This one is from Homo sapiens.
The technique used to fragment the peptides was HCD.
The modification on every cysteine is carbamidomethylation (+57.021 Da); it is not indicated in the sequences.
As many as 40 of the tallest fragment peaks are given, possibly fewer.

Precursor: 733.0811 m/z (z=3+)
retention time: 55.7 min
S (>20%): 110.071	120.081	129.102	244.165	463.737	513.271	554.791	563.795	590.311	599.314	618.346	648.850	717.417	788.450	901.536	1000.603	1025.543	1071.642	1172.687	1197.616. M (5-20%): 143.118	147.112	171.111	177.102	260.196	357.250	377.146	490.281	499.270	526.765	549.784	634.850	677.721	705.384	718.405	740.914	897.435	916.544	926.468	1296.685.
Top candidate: KSVRPNDEVTAVLAVQTELK (0.99)
Calculated mass: 2196.2114 Da
Mass error: +4.6 ppm
Bond coverage: 11 of 19
Source protein: Prolactin-inducible protein (PIP, P12273)
Residues: 44-63
Taxon: Homo sapiens
Precursor neutral mass: 2196.221 Da
Annotated peaks: 599.31 [b11++], 901.54 [y8], 788.45 [y7], 648.85 [b12++], 717.42 [y6], 563.80 [b10++], 129.10 [y1-H2O], 1000.60 [y9], 463.74 [b8++], 590.31 [b11-H2O++], 554.79 [b10-H2O++], 1197.62 [b11], 513.27 [b9++], 1071.64 [y10], 1025.54 [b9], 1172.69 [y11], 618.35 [y5], 926.47 [b8], 1296.69 [b12], 705.38 [b13++], 147.11 [y1], 490.28 [y4], 740.91 [b14++], 260.20 [y2]